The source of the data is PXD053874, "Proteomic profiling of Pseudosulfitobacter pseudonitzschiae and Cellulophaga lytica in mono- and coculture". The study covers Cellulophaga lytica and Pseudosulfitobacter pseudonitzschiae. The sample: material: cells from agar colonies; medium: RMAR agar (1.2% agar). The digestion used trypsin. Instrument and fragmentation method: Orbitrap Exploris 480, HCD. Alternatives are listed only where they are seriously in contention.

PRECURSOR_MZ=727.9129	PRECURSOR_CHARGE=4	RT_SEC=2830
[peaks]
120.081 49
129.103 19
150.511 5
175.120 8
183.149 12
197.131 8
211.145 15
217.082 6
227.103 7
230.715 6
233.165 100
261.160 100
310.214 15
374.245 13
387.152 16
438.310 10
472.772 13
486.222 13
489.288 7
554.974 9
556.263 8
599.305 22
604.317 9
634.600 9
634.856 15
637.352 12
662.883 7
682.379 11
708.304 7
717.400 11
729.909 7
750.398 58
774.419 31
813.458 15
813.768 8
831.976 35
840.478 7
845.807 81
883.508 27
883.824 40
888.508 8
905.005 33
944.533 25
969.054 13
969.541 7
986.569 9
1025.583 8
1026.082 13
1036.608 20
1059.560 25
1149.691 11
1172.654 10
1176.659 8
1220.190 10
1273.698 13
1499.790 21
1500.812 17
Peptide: FLLPSSDVLKPIVPETLDGLGLDWKR - 99%
PTMs: none | Calculated mass: 2907.6110 Da | Precursor mass error: +4.0 ppm | Matched intensity: 76% | Bonds covered: 16 of 25 | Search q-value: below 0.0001 | Taxon: Cellulophaga lytica | Precursor neutral mass: 2907.622 Da
Peaks accounted for: 233.165 is a2, 261.160 is b2, 845.807 is y23+++, 750.398 is y13++, 120.081 is imm F, 905.005 is y16++, 774.419 is y6, 883.508 is y24+++, 1059.560 is y9, 944.533 is y8, 599.305 is internal-PSSDVL, 1499.790 is y13, 387.152 is internal-PSSD, 310.214 is internal-PIV, 211.145 is internal-LP, 813.458 is y22+++, 634.856 is y23++++ isotope, 1026.082 is y18++ isotope, 486.222 is internal-PSSDV, 1273.698 is y11, 472.772 is y8++, 969.054 is y17++, 374.245 is b3, 183.149 is internal-LP-CO, 637.352 is y11++, 717.400 is y5, 438.310 is internal-VLKP, 1172.654 is y10, 604.317 is y4, 634.600 is y23++++, 556.263 is internal-PETLD, 1025.583 is y18++, 175.120 is y1, 227.103 is internal-PE, 489.288 is y3